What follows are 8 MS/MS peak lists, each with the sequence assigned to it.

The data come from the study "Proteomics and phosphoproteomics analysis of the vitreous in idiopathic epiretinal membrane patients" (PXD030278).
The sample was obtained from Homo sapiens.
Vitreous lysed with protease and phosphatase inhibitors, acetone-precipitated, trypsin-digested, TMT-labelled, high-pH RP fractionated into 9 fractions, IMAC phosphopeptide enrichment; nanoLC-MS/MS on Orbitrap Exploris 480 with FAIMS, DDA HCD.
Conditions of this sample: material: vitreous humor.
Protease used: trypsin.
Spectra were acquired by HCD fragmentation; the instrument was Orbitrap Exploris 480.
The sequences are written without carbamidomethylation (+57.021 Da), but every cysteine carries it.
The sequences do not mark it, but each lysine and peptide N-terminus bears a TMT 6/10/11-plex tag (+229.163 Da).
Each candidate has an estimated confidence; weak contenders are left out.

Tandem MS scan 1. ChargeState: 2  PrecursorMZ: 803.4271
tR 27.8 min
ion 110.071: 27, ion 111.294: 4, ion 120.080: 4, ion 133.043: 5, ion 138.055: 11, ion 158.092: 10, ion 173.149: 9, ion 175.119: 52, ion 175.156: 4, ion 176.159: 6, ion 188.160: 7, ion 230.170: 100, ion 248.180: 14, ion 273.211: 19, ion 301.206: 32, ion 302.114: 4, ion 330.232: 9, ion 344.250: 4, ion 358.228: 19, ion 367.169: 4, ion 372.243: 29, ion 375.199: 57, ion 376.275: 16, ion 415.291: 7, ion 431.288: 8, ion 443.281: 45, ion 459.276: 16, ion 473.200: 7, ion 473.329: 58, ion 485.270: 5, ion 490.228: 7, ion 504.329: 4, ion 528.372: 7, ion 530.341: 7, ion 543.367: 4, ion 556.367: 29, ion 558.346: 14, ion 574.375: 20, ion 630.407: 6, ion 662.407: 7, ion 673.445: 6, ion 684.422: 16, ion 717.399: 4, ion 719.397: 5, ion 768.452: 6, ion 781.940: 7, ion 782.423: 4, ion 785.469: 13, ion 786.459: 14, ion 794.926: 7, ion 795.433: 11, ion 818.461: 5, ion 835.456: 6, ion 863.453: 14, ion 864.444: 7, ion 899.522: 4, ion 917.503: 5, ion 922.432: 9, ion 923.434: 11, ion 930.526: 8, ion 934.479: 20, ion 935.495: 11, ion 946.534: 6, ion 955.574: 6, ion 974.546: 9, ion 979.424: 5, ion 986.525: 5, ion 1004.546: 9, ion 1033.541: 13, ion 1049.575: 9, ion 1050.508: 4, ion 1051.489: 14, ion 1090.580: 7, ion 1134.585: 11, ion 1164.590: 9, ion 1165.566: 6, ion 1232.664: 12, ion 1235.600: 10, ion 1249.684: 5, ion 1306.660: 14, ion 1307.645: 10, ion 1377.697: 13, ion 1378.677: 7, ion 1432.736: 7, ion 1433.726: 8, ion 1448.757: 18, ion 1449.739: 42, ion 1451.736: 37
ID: AAAIQTMSLDAER, probability 0.99
Precursor mass error: +0.1 ppm
Bond coverage: 9 of 12
Peak annotations: 158.092 y1-NH3, 175.119 y1, 230.170 intact tag, 273.211 a1, 301.206 b1, 344.250 a2, 372.243 b2, 375.199 y3, 415.291 a3, 443.281 b3, 473.200 y4-NH3, 490.228 y4, 528.372 a4, 556.367 b4, 684.422 b5, 768.452 b6-NH3, 785.469 b6, 922.432 y8, 986.525 b8-NH3

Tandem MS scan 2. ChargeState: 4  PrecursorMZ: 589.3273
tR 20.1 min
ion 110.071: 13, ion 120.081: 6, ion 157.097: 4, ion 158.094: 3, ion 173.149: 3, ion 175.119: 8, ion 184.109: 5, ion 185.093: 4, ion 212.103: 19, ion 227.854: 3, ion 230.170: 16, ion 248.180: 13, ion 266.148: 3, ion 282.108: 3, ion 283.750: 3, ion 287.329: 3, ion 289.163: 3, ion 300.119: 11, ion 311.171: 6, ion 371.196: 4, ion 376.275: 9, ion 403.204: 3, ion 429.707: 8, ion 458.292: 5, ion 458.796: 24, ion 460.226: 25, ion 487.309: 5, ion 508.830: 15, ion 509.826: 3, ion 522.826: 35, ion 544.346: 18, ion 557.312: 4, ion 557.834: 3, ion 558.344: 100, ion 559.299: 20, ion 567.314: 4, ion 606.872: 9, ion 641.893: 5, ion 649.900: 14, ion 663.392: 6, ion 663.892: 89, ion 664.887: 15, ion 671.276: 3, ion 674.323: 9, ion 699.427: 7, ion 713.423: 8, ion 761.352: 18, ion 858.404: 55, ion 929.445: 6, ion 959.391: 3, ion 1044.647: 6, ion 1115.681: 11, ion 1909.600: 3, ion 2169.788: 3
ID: IKTDGAAPNVAPSDVGGGGGR, probability 0.99
Precursor mass error: +1.9 ppm
Bond coverage: 15 of 20
Peak annotations: 157.097 VG internal, 158.094 y1-NH3, 175.119 y1, 184.109 PN-CO internal, 185.093 PS internal, 212.103 PN internal, 230.170 intact tag, 282.108 PSD-H2O internal, 289.163 y3, 300.119 PSD internal, 311.171 PNV internal, 403.204 y5, 429.707 y10(2+), 458.796 b4(2+), 460.226 y6, 487.309 b5(2+), 522.826 b6(2+), 558.344 b7(2+), 559.299 y7, 606.872 b8(2+), 663.892 b9(2+), 674.323 y8, 713.423 b10(2+), 761.352 y9, 858.404 y10, 929.445 y11, 1044.647 b6, 1115.681 b7

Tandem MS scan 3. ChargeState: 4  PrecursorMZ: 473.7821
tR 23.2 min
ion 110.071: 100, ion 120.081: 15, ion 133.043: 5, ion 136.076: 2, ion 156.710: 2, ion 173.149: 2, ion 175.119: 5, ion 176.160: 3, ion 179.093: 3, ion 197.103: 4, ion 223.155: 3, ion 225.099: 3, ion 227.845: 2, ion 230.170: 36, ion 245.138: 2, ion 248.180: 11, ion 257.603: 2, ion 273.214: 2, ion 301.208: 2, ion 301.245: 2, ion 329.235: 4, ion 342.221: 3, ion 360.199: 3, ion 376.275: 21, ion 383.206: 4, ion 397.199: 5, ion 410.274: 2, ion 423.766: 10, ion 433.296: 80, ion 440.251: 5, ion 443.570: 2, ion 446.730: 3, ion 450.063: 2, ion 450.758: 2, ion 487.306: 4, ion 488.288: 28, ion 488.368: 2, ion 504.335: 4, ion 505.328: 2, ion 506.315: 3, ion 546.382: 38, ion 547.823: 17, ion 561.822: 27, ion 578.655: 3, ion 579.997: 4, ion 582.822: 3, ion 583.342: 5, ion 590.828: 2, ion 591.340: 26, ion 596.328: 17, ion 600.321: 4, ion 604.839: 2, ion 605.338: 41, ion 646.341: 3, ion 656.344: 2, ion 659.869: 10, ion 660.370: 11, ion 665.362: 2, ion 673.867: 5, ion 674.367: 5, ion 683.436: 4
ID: VCKEFSHLGK, probability 0.99
Precursor mass error: +1.8 ppm
Bond coverage: 8 of 9
Peak annotations: 110.071 imm(H), 120.081 imm(F), 133.043 imm(C(cam)), 197.103 SH-CO internal, 225.099 SH internal, 230.170 intact tag, 301.245 a1, 329.235 b1, 342.221 y4(2+), 376.275 y1, 423.766 b3(2+), 433.296 y2, 450.758 y6-NH3(2+), 487.306 KE internal, 488.288 b4(2+), 546.382 y3, 561.822 b5(2+), 596.328 b6-H2O(2+), 605.338 b6(2+), 673.867 b7(2+), 674.367 b7(2+) M+1, 683.436 y4

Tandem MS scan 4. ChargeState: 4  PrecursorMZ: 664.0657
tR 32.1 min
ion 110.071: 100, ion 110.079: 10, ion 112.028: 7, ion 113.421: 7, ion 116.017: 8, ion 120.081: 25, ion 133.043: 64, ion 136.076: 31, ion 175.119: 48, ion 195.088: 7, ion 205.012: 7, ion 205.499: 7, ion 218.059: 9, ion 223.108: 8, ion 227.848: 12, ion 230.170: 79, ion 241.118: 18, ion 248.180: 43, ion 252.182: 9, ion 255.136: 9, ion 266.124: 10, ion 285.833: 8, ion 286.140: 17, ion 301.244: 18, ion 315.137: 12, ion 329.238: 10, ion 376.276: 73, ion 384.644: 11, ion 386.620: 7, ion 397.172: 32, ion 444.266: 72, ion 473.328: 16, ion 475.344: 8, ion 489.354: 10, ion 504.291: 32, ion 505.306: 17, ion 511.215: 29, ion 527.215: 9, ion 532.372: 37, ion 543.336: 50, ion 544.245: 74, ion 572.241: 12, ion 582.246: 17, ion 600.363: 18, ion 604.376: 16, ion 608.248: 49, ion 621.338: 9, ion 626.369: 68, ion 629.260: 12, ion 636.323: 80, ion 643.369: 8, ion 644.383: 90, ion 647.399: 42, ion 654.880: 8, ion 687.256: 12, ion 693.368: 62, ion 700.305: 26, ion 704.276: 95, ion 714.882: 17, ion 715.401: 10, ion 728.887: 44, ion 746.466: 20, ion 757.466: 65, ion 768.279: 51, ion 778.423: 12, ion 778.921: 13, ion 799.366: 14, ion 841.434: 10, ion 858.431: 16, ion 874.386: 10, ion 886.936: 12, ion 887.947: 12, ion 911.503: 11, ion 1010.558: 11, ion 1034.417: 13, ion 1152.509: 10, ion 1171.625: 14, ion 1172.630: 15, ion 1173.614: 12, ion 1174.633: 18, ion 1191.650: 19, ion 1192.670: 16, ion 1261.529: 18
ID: VDVTLPSSYHGAVCGLCGNM(ox)DR, probability 0.99
Precursor mass error: +1.5 ppm
Bond coverage: 14 of 21
Peak annotations: 110.071 imm(H), 133.043 imm(C(cam)), 136.076 imm(Y), 175.119 y1, 230.170 intact tag, 266.124 HGA internal, 301.244 a1, 329.238 b1, 384.644 y6(2+), 444.266 b2, 543.336 b3, 544.245 y5-CH4SO, 608.248 y5, 626.369 b4-H2O, 644.383 b4, 693.368 b11(2+), 704.276 y6-CH4SO, 728.887 b12(2+), 757.466 b5, 768.279 y6, 778.423 b13(2+), 778.921 b13(2+) M+1, 858.431 b14(2+), 874.386 y8-CH4SO, 886.936 b15(2+), 1034.417 y9-CH4SO, 1191.650 b9

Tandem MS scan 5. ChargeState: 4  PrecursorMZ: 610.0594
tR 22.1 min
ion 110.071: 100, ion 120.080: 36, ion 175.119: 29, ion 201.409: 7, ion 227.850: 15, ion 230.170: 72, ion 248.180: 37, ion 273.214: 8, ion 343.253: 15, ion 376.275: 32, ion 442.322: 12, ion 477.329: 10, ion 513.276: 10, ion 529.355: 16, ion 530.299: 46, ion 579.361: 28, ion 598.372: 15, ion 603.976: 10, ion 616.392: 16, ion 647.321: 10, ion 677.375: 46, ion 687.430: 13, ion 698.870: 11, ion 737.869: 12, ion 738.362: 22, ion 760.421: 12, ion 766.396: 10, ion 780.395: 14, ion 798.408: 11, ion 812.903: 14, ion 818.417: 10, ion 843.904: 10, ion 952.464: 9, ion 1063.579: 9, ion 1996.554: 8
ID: IVSSAM(ox)EPDREYHFGQAVR, probability 0.99
Precursor mass error: +1.1 ppm
Bond coverage: 9 of 18
Peak annotations: 110.071 imm(H), 120.080 imm(F), 175.119 y1, 230.170 intact tag, 343.253 b1, 442.322 b2, 513.276 y5-NH3, 529.355 b3, 530.299 y5, 598.372 b4-H2O, 616.392 b4, 677.375 y6, 687.430 b5, 737.869 y12(2+)

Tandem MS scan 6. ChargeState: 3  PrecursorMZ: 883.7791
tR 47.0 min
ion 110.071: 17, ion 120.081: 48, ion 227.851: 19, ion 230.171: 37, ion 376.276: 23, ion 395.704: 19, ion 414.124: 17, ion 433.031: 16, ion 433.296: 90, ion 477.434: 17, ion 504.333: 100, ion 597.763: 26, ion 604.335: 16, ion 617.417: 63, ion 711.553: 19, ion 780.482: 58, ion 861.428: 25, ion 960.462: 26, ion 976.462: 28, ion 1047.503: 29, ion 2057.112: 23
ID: IM(ox)NGEADAM(ox)SLDGGFVYIAGK, probability 0.90
Precursor mass error: -2.9 ppm
Bond coverage: 9 of 20
Peak annotations: 120.081 imm(F), 230.171 intact tag, 376.276 y1, 433.296 y2, 504.333 y3, 604.335 b3, 617.417 y4, 780.482 y5, 861.428 b6, 976.462 b7, 1047.503 b8

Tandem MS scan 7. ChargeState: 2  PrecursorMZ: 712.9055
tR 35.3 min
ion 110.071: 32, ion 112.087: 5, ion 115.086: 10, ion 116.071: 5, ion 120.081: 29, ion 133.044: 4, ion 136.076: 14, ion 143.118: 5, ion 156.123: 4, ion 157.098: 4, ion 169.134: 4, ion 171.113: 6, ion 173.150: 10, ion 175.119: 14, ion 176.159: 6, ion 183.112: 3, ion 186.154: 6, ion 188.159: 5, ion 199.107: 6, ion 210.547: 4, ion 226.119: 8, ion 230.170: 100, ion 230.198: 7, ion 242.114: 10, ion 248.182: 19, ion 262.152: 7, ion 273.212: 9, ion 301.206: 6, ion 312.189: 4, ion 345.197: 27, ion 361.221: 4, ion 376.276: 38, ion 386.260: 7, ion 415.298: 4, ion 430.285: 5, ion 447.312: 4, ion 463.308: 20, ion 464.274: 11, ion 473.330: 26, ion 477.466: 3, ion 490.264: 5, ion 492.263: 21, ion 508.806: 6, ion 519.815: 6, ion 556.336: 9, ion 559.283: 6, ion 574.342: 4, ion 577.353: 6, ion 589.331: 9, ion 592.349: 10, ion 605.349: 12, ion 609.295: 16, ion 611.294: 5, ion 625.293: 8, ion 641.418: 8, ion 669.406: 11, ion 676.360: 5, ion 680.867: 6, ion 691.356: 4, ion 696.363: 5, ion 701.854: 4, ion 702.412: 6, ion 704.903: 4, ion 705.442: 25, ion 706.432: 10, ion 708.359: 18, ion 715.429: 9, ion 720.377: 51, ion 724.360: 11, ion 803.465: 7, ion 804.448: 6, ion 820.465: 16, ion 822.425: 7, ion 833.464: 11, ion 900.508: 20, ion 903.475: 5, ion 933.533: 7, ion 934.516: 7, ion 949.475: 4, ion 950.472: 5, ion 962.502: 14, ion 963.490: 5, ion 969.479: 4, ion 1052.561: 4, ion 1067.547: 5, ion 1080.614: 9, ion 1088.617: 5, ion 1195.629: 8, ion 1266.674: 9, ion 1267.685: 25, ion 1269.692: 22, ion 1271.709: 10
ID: DFIDIESK, probability 0.99
Precursor mass error: +0.0 ppm
Bond coverage: 7 of 7
Peak annotations: 120.081 imm(F), 230.170 intact tag, 345.197 b1, 376.276 y1, 463.308 y2, 464.274 a2, 492.263 b2, 574.342 y3-H2O, 577.353 a3, 592.349 y3, 605.349 b3, 705.442 y4, 720.377 b4, 820.465 y5, 833.464 b5, 962.502 b6, 1080.614 y7

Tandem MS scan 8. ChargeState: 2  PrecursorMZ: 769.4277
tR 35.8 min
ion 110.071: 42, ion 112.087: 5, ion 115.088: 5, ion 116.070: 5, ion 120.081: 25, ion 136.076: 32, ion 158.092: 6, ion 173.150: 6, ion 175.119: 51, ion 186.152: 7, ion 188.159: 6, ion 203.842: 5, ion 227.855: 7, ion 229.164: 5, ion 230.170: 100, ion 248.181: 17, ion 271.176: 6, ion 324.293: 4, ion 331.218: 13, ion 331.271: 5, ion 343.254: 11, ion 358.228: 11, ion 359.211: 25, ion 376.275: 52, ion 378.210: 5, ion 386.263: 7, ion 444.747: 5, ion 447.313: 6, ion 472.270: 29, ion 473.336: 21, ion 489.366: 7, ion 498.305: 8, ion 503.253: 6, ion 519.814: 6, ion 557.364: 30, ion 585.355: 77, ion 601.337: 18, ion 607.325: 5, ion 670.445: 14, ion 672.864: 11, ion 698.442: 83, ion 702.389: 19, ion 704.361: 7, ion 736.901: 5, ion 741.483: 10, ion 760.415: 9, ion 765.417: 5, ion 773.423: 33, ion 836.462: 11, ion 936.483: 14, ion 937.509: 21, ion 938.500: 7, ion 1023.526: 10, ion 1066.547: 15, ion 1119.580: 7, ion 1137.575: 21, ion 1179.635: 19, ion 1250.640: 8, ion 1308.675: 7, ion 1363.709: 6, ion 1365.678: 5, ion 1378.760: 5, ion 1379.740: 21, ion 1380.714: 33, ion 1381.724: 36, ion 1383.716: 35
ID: ELETAYSNLLR, probability 0.99
Precursor mass error: +3.8 ppm
Bond coverage: 10 of 10
Peak annotations: 112.087 imm(R-NH3), 136.076 imm(Y), 158.092 y1-NH3, 175.119 y1, 230.170 intact tag, 271.176 y2-NH3, 331.218 a1, 359.211 b1, 498.305 y4-NH3, 601.337 b3, 702.389 b4, 760.415 prec-H2O(2+), 765.417 y6, 773.423 b5, 836.462 y7, 936.483 b6, 937.509 y8, 1023.526 b7, 1066.547 y9, 1137.575 b8, 1179.635 y10, 1250.640 b9, 1363.709 b10